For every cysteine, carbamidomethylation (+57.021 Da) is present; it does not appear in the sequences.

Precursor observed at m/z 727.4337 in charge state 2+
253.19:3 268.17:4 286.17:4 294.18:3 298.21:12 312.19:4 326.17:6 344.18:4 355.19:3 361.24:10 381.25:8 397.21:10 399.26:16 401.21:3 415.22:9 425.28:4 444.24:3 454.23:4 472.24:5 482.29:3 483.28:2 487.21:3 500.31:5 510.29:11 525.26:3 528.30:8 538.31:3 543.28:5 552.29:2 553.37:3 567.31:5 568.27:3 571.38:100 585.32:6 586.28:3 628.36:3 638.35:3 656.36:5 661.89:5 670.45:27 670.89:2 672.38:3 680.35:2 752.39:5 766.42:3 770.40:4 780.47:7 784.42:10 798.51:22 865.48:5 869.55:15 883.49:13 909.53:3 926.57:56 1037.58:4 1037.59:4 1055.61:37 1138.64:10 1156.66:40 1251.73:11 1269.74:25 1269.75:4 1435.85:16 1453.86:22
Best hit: IALTEGAQVPLTLK
Est. probability: 0.99
Other possibilities: none found
Formula: C66H116N16O20
Precursor mass error: -1.6 ppm
Source protein: Copper(I)-binding protein (CCNA_03617, A0A0H3CFF5)
Protein positions: 112-125
Protein's organism: Caulobacter vibrioides
Order not fixed by the main ion series: P10-L11, T12-K14
Peak annotations:
268.17  internal-ALT-H2O
286.17  internal-ALT
298.21  b3
312.19  internal-PLT
326.17  internal-LTE-H2O
344.18  internal-LTE
361.24  y3
381.25  b4-H2O
399.26  b4
415.22  internal-ALTE
425.28  internal-PLTL
500.31  a5
510.29  b5-H2O
528.30  b5
553.37  y5-H2O
567.31  b6-H2O
571.38  y5
585.32  b6
628.36  a7
638.35  b7-H2O
656.36  b7
661.89  y13-H2O(2+)
670.45  y6
670.89  y13(2+)
766.42  b8-H2O
784.42  b8
798.51  y7
865.48  b9-H2O
869.55  y8
883.49  b9
909.53  y9-NH3
926.57  y9
1037.59  y10-H2O
1055.61  y10
1138.64  y11-H2O
1156.66  y11
1251.73  y12-H2O
1269.74  y12
1453.86  p

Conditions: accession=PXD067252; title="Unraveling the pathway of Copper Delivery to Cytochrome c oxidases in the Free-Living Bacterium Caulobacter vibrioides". Derived from Caulobacter vibrioides NA1000. Sample conditions: strain: NA1000; material: whole cells. The protease here was trypsin. The peptides were measured on timsTOF Pro.